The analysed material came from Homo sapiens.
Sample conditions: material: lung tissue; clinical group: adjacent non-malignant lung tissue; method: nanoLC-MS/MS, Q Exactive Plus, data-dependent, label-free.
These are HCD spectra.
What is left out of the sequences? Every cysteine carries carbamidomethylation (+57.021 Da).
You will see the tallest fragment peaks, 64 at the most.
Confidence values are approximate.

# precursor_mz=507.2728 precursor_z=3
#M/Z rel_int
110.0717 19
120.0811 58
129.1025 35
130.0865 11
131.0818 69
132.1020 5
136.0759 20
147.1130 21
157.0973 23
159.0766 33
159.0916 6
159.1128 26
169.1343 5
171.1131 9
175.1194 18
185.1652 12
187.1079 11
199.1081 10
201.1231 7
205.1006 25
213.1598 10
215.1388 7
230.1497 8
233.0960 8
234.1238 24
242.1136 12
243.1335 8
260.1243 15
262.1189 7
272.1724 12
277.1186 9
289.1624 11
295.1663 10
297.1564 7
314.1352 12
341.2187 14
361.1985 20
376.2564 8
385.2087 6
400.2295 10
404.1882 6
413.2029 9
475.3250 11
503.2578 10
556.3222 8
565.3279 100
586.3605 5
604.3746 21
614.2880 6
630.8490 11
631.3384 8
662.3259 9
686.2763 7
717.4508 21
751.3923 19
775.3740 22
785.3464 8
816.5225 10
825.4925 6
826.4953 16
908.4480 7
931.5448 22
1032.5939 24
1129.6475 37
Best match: SATMPTDVLEVTKK (very strong)
Modifications: none
Elemental formula: C65H114N16O23S
Precursor mass error: +0.1 ppm
Explained intensity: 57%
Species: Homo sapiens
Residues the ladder does not order: S1-A2, L9-E10, T12-K13
Peaks accounted for: 147.1130 y1; 376.2564 y3; 475.3250 y4; 717.4508 y6; 816.5225 y7; 931.5448 y8; 1032.5939 y9; 1129.6475 y10; 565.3279 y10 2+; 630.8490 y11 2+; 159.0766 b2; 260.1243 b3; 129.1025 y1-H2O; 130.0865 y1-NH3; 586.3605 y5-H2O; 556.3222 y10-H2O 2+; 242.1136 b3-H2O; 686.2763 b7-H2O; 785.3464 b8-H2O; 131.0818 a2; 171.1131 internal PT-CO; 185.1652 internal VL-CO; 199.1081 internal PT; 201.1231 internal VT; 205.1006 internal TM-CO; 213.1598 internal VL; 215.1388 internal LE-CO; 230.1497 internal TK; 233.0960 internal TM; 243.1335 internal LE; 314.1352 internal PTD; 413.2029 internal PTDV